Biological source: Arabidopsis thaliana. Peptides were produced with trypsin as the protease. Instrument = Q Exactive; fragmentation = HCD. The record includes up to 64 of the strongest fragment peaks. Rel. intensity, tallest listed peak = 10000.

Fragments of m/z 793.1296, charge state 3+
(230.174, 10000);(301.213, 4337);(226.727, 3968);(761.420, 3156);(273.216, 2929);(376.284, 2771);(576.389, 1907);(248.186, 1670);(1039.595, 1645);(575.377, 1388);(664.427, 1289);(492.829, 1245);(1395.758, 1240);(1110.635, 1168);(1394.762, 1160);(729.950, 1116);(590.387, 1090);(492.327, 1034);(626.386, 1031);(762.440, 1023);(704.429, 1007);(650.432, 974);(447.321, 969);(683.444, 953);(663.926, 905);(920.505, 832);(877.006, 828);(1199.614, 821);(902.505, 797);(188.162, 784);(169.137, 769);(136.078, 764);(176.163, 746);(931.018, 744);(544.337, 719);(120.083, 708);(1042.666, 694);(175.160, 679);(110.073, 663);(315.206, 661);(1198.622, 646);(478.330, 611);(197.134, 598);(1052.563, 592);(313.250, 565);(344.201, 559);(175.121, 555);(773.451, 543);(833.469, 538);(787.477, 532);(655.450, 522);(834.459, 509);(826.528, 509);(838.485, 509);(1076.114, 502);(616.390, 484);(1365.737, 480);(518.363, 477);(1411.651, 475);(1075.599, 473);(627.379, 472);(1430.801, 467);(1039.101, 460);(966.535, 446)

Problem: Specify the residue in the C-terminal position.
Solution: Lysine, i.e. K.

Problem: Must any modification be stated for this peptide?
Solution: Yes, the following: a TMT 6/10/11-plex tag on the N-terminus, a TMT 6/10/11-plex tag on K5 and a TMT 6/10/11-plex tag on K16.

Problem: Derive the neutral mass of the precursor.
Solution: 2376.367 Da, the result of (m/z minus 1.00728) times 3.

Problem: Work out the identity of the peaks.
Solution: 376.28 y1 +K(tmt), 447.32 y2 +A, 518.36 y3 +A, 575.38 y4 +G, 704.43 y5 +E, 833.47 y6 +E, 920.51 y7 +S, 1198.62 y9 +FM, 1394.76 y11 +PV, 1039.10 y15^2, 301.21 b1 +(tmt)-A, 626.39 b4 +PVE, 492.33 b5^2 +K(tmt), 590.39 b7^2 +PV, 663.93 b8^2 +F, 344.20 y5-NH3^2, 902.51 y7-H2O, 273.22 a1, 683.44 internal-PVEK(tmt), 120.08 imm F, 230.17 tag ion, 492.83 b5^2 iso1, 627.38 b4 iso1, 664.43 b8^2 iso1, 834.46 y6 iso1, 1199.61 y9 iso1, 1395.76 y11 iso1

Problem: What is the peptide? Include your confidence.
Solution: (tmt)-APVEK(tmt)PVFMSEEGAAK(tmt) (99%)

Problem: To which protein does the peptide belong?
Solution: Protein LPA2 (LPA2, F4KDA6), residues 90 to 105; the same sequence is also encoded elsewhere (other genes: 1).

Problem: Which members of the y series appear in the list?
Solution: y1, y2, y3, y4, y5, y6, y7, y9, y11 and y15.

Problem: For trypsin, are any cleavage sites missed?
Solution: It has none.

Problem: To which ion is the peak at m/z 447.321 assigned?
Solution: The peak at m/z 447.321 is the ion y2, which here means the last 2 residues (AK), charge 1+.